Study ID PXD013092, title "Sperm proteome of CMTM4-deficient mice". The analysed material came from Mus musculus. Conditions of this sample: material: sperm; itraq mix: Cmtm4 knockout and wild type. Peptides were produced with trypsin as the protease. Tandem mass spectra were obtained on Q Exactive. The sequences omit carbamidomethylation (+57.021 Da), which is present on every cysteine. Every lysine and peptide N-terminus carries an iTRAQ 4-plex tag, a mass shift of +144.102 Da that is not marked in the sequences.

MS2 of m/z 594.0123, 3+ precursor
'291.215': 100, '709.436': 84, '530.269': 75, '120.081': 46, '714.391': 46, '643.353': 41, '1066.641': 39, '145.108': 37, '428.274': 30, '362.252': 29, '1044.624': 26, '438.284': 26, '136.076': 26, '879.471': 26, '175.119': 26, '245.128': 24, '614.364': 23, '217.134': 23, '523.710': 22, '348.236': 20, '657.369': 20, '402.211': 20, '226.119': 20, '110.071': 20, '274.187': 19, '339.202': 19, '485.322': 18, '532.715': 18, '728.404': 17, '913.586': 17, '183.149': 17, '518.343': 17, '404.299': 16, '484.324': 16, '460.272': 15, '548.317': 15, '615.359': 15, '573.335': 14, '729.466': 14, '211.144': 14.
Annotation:
ion	m/z
y1	175.12
y4	484.32
y6	709.44
y9	1066.64
b3	402.21
b4	530.27
b5	643.35
b6	714.39
a5	615.36
int. LPQ	339.20
F immonium	120.08
tag ion	145.11
Assignment: AGEQLAPFLPQLVPR
Conf.: very high, 99%
Mods: only the fixed ones
Elemental formula: C80[13C]3H134N21[15N]O21
Calculated monoisotopic mass: 1779.0165 Da
Share of listed intensity explained: 42%
Cleavages seen: 7 of 14
Protein match: Proteasome adapter and scaffold protein ECM29 (Ecpas, Q6PDI5)
Protein's organism: Mus musculus
Neutral mass: 1779.015 Da
Order not shown by the fragments: A1-E3, P7-L9, P10-Q11, L12-P14